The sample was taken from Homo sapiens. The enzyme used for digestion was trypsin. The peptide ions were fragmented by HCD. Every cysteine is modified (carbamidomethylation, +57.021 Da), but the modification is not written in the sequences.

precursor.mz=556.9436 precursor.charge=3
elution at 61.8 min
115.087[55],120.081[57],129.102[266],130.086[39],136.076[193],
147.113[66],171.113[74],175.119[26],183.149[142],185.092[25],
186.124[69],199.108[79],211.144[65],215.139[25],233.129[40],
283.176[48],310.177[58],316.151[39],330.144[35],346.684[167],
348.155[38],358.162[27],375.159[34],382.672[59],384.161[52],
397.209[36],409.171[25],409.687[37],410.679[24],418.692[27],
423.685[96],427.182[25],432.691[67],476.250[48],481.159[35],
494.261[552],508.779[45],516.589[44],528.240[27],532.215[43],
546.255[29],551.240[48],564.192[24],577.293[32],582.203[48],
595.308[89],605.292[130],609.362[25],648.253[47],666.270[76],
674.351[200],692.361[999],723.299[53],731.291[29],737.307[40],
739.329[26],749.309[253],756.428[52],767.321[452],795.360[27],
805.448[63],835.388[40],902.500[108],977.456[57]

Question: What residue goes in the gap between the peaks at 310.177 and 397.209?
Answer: Gap 87.032: serine (S), residue mass 87.032.

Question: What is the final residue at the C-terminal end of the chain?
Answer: Lysine (K).

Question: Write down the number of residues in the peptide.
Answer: The peptide is 15 residues long.

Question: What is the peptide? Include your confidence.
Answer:
  GKYSDDTPLPTPSYK | confident

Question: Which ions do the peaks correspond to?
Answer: [(147.113, "y1"), (310.177, "y2"), (397.209, "y3"), (199.108, "y3(2+)"), (494.261, "y4"), (595.308, "y5"), (692.361, "y6"), (346.684, "y6(2+)"), (805.448, "y7"), (902.500, "y8"), (186.124, "b2"), (666.270, "b6"), (767.321, "b7"), (384.161, "b7(2+)"), (432.691, "b8(2+)"), (977.456, "b9"), (129.102, "y1-18"), (130.086, "y1-17"), (476.250, "y4-18"), (577.293, "y5-18"), (674.351, "y6-18"), (749.309, "b7-18"), (375.159, "b7-18(2+)"), (423.685, "b8-18(2+)"), (739.329, "a7"), (183.149, "int. PL-28"), (185.092, "int. PS"), (211.144, "int. PL"), (330.144, "int. PSY-18"), (348.155, "int. PSY"), (481.159, "int. YSDD"), (546.255, "int. PTPSY"), (136.076, "imm Y")]

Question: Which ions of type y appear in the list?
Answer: y1, y2, y3, y4, y5, y6, y7 and y8.

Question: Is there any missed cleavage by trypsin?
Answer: Yes, 1; the enzyme did not cut after K2.

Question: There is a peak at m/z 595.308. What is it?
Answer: Identity of m/z 595.308: y5 - the last 5 residues (TPSYK), charge 1+.

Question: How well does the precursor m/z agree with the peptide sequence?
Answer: The m/z should be 556.9420 in theory, so the error is +2.8 ppm.